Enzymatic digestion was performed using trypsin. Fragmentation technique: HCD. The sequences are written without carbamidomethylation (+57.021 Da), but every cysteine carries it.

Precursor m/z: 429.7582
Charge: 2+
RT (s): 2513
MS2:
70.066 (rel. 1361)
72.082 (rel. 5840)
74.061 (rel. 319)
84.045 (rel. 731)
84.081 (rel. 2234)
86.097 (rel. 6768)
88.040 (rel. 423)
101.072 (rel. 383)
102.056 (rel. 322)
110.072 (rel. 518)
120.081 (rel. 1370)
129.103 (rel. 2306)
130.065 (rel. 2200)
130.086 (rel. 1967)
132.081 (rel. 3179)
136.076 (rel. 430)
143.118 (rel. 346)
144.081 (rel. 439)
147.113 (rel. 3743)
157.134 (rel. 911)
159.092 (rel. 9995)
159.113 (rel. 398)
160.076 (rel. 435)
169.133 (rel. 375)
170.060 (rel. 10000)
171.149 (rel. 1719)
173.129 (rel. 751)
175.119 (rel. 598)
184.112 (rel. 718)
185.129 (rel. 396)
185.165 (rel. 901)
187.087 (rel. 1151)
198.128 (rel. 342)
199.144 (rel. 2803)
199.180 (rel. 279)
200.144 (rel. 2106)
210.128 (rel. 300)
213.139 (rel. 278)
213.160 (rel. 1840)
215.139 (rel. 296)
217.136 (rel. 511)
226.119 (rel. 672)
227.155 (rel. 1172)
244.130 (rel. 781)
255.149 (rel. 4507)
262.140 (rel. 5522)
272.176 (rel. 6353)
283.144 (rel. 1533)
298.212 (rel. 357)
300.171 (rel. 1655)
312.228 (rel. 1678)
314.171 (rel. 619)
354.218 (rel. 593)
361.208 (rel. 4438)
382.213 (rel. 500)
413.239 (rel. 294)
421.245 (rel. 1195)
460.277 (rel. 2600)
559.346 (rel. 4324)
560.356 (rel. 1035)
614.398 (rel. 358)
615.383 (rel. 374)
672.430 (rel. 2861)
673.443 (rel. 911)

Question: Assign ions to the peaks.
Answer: 147.113 y1, 262.140 y2, 361.208 y3, 460.277 y4, 559.346 y5, 672.430 y6, 300.171 b2, 129.103 y1-H2O, 130.086 y1-NH3, 244.130 y2-H2O, 272.176 a2, 421.245 parent-NH3++, 171.149 VV-CO internal, 185.165 LV-CO internal, 199.144 VV internal, 213.160 LV internal, 298.212 VVV internal, 312.228 LVV internal, 314.171 VVD internal, 413.239 VVVD internal, 72.082 immonium V, 84.081 immonium K-NH3, 86.097 immonium L/I, 88.040 immonium D, 159.092 immonium W

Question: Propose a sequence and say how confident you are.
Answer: WLVVVDK, 0.99